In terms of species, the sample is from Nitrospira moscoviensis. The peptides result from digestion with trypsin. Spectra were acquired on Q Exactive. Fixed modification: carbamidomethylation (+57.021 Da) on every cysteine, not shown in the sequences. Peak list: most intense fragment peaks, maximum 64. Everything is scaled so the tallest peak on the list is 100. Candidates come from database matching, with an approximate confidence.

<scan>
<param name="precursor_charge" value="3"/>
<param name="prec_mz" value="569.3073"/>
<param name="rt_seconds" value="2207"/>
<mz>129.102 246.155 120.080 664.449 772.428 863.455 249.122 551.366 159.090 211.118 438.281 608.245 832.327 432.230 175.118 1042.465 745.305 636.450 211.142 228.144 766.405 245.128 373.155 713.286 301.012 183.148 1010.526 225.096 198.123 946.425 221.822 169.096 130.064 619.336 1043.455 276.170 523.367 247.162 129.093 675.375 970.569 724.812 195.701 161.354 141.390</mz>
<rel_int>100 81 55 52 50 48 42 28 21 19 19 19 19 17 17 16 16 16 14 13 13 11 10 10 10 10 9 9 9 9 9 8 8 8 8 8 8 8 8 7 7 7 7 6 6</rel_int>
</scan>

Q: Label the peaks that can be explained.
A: 175.118 (y1), 246.155 (y2), 608.245 (y5), 745.305 (y6), 373.155 (y6(2+)), 832.327 (y7), 1042.465 (y9), 228.144 (b2), 438.281 (b4), 551.366 (b5), 664.449 (b6), 766.405 (b14(2+)), 211.118 (b2-NH3), 523.367 (a5), 636.450 (a6)

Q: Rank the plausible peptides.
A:
- ARPLILPLSHCSDAR - 0.99

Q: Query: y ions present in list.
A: y1, y2, y5, y6, y7 and y9.

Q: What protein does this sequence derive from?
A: Phosphoenolpyruvate synthase (ppsA, A0A0K2G7D9), residues 2 to 16.

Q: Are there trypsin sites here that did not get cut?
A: It has none.

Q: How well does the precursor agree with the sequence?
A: m/z calculated: 569.3104. Resulting error: -5.4 ppm.